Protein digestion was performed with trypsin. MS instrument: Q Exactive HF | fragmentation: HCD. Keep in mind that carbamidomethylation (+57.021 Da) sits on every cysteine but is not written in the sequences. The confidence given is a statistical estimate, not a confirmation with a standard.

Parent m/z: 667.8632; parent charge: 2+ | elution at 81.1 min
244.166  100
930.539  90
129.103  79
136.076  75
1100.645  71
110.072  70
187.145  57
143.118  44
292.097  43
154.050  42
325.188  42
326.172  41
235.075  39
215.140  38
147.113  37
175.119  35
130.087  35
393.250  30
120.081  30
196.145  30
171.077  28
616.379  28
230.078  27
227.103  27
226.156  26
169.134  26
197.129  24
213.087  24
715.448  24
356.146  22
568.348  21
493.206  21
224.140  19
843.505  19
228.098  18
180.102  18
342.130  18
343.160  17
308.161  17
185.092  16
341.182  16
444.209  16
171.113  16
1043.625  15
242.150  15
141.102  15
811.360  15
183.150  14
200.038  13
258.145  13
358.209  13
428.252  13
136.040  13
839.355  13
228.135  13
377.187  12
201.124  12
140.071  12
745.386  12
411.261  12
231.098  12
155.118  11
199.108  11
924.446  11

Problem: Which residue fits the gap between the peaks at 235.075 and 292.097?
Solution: The gap equals 57.022 and corresponds to glycine (G), which has a residue mass of 57.021.

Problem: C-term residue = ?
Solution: R = arginine.

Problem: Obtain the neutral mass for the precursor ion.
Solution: It comes to 1333.712 Da, via (m/z − 1.00728) × 2.

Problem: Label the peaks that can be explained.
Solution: [(175.119, "y1 +R"), (616.379, "y5"), (715.448, "y6 +V"), (843.505, "y7 +Q"), (930.539, "y8 +S"), (1043.625, "y9 +L"), (1100.645, "y10 +G"), (235.075, "b2 +SM(+15.99)"), (292.097, "b3 +G"), (171.077, "b2-64"), (228.098, "b3-64"), (341.182, "b4-64"), (258.145, "int. GLS"), (428.252, "int. LSQV")]

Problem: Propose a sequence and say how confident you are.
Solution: SM(+15.99)GLSQVNTLLR
Conf.: 99%

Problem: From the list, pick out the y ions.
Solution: y1, y5, y6, y7, y8, y9 and y10.

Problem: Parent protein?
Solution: Ciliary rootlet coiled-coil protein 2 (Crocc2, F6XLV1), residues 163 to 174.

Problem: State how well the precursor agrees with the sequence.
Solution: m/z (calc) = 667.8585; error = +7.1 ppm.